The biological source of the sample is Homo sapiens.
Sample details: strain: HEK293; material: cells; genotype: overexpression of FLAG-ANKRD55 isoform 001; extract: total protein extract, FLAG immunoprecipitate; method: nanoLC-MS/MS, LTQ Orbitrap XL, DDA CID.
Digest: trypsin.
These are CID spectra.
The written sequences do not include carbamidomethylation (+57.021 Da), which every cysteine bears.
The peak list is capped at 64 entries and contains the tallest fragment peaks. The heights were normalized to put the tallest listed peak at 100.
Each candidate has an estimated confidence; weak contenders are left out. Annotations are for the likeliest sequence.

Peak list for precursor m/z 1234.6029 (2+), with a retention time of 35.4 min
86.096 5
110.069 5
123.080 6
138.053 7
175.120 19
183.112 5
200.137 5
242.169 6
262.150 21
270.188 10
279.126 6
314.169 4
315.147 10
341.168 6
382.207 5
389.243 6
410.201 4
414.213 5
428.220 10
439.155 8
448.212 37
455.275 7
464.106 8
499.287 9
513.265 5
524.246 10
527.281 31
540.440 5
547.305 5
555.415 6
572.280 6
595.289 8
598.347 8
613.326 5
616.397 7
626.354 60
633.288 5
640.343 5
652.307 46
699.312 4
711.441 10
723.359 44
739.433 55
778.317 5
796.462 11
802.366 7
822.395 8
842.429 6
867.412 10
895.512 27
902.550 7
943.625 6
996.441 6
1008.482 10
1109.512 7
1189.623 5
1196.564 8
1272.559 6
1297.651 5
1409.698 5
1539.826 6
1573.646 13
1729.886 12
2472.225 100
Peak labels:
mz,ion
175.120,y1
262.150,y2
448.212,y4
595.289,y5
652.307,y6
822.395,y8
1008.482,y10
1109.512,y11
1196.564,y12
428.220,b5
527.281,b6
626.354,b7
739.433,b8
796.462,b9
895.512,b10
410.201,b5-18
499.287,a6
711.441,a8
86.096,imm. L/I
Top candidate: LAGADVVLGVEM(+15.99)TSTGEVAGFGESR
Est. probability: 99%
Calculated mass: 2467.1901 Da
Error: +0.5 ppm
Bonds covered: 15 of 24
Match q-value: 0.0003
Organism: Homo sapiens
Observed mass: 2467.191 Da
Order taken from the database: L1-D5, E11-T13, G16-E17, V18-A19, G22-E23